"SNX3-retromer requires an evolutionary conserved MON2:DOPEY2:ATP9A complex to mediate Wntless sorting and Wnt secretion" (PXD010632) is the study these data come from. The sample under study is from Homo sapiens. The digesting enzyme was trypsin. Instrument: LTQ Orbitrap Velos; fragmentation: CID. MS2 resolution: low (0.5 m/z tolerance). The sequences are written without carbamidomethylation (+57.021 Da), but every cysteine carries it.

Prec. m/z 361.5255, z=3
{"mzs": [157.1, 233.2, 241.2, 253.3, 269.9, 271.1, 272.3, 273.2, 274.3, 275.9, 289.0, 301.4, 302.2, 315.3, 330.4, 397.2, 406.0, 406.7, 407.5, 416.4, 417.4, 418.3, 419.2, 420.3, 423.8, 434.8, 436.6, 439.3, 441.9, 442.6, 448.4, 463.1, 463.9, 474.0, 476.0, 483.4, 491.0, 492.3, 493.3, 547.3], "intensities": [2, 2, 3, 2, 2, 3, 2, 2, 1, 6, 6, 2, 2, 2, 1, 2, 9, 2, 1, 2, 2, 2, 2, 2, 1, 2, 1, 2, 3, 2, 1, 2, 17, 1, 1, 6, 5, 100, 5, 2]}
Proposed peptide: VGDTYER[+10.0083]PK[+8.0142]
Reliability: near certain
Formula: C34[13C]12H73N7[15N]6O16
Bonds covered: 3 of 8
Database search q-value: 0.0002
Species: Homo sapiens
Neutral mass: 1081.555 Da
Order not shown by the fragments: T4-K9
Peak assignments:
- 406.0: y6²⁺
- 463.9: y7²⁺
- 492.3: y8²⁺